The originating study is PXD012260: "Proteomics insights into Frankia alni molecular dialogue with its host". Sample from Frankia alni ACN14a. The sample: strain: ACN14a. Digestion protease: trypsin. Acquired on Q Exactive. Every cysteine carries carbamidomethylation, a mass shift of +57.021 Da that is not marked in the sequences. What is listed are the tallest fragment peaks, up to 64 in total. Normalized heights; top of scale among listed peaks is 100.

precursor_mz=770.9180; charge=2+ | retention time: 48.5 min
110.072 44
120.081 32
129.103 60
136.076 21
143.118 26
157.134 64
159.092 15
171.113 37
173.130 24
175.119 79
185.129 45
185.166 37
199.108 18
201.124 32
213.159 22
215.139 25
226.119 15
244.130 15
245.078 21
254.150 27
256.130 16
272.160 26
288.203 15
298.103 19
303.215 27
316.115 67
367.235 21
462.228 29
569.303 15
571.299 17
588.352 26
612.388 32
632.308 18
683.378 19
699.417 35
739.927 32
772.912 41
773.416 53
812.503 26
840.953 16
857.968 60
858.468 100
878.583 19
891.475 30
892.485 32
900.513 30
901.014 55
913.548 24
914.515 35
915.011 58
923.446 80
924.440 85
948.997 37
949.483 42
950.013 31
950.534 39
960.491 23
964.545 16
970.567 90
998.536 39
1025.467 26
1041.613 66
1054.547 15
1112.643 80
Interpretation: EDAIAAGTLSGPAVLR
Confidence in the match: 99%
Chemical formula: C66H113N19O23
Calculated mass: 1539.8257 Da
Precursor error: -2.7 ppm
Matched intensity: 27%
Bond coverage: 11 of 15
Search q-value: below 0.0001
Source protein: OsmC-like protein (FRAAL4433, Q0RHF3)
Taxon: Frankia alni
Observed mass: 1539.821 Da
Order not shown by the fragments: E1-D2, G11-V14
Peak identities: y1 at 175.12 | internal GPA at 226.12 | b2 at 245.08 | internal GTL-H2O at 254.15 | internal GTL at 272.16 | y2 at 288.20 | b3-H2O at 298.10 | b3 at 316.12 | y6 at 612.39 | y7 at 699.42 | y8 at 812.50 | y9 at 913.55 | y10 at 970.57 | y11 at 1041.61 | y12 at 1112.64